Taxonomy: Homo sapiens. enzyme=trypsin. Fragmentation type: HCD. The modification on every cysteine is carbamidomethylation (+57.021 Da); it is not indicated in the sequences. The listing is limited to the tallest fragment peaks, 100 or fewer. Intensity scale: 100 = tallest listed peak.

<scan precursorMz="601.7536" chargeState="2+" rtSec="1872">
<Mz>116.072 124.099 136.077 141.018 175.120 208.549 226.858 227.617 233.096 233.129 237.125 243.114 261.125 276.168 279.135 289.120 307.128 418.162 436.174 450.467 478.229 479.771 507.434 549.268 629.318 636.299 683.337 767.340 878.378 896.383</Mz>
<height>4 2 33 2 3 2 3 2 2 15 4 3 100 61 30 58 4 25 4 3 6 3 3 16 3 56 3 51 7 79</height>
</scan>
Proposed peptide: [Acetyl]-TYEMSASDTR
Estimated probability: 99%
Competing matches: nothing close
Mods: acetylation on the N-terminus
Chemical formula: C48H75N13O21S
Calculated mass: 1201.4921 Da
Matched intensity: 74%
From protein: Differentially expressed in FDCP 6 homolog (DEF6, Q9H4E7)
Organism: Homo sapiens
Stretches of unproven order: T1-Y2, S7-D8
Assignments:
175.120  y1
276.168  y2
478.229  y4
549.268  y5
636.299  y6
767.340  y7
896.383  y8
307.128  b2
436.174  b3
878.378  y8-H2O
289.120  b2-H2O
418.162  b3-H2O
116.072  a1
279.135  a2
136.077  imm Y